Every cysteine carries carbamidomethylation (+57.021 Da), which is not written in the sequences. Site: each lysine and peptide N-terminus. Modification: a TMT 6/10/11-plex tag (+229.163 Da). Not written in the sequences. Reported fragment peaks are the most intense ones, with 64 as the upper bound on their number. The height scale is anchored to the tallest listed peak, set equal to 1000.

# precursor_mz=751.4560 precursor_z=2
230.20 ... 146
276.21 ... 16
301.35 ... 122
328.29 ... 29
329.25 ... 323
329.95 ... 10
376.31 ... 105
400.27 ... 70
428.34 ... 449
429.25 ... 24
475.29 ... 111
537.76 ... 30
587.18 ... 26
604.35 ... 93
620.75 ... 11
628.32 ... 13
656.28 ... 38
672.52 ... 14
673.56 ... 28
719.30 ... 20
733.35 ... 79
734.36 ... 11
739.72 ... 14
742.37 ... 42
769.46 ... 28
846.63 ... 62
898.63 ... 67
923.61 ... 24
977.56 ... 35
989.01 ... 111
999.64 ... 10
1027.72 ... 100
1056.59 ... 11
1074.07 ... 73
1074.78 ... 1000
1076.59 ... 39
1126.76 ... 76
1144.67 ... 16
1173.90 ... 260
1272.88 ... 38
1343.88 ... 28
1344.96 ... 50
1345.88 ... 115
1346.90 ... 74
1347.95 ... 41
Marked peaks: y1 +K = 376.31 | y2 +V = 475.29 | y3 +E = 604.35 | y4 +E = 733.35 | y5 +L = 846.63 | y6 +M = 977.56 | y7 +P = 1074.78 | y7^2 = 537.76 | y8 +V = 1173.90 | b1 +V = 329.25 | b2 +V = 428.34 | b4 +PM = 656.28 | b5 +L = 769.46 | b6 +E = 898.63 | b7 +E = 1027.72 | b8 +V = 1126.76 | y7-H2O = 1056.59 | a1 = 301.35 | a2 = 400.27 | b2+i = 429.25 | y4+i = 734.36
Top hit: VVPMLEEVK
Estimated probability: 0.99
Mass error: -1.1 ppm
Matched intensity: 76%
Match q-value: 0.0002
Source protein: Adenylate kinase (PAPYR_6951, A0ABQ8UE67)
Location: 234-242
Residues the ladder does not order: none

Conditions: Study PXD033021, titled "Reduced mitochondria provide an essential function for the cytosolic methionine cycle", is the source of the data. organism=Paratrimastix pyriformis. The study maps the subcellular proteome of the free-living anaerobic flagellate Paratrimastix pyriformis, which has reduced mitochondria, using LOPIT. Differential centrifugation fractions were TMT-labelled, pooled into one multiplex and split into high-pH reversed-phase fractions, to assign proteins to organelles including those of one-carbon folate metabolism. Sample conditions: material: cells; tmt channels: differential centrifugation subcellular fractions (LOPIT). Digestion: trypsin. Mass spectrometer Orbitrap Fusion, fragmentation CID. Expect fragment mass errors of up to 0.5 m/z.